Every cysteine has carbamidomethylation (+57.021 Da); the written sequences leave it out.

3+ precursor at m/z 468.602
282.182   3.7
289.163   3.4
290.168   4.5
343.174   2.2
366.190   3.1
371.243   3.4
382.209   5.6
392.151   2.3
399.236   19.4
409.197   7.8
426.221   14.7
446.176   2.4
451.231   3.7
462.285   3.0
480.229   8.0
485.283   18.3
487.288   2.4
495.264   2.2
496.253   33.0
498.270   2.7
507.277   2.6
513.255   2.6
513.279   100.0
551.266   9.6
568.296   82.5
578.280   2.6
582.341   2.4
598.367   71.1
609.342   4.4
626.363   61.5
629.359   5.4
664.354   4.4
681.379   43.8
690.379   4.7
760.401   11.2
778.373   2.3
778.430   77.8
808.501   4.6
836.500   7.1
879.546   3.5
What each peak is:
289.163,y2 +NR
426.221,y3 +H
568.296,y5 +AA
681.379,y6 +L
778.430,y7 +P
399.236,b3 +RLE
513.279,b4 +N
626.363,b5 +I
836.500,b7 +PL
409.197,y3-NH3
480.229,y4-NH3
551.266,y5-NH3
664.354,y6-NH3
382.209,b3-NH3
495.264,b4-H2O
496.253,b4-NH3
609.342,b5-NH3
371.243,a3
485.283,a4
598.367,a5
808.501,a7
282.182,int PLA
Suggested sequence: RLENIPLAAHNR
Estimated probability: 65%
Alternatives: RLENIPIAAHNR (confidence 35%)

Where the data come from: Taxon: Adineta vaga. Conditions of this sample: material: whole animal soluble protein extract. For digestion, trypsin was used. What were the spectra measured on? timsTOF Pro.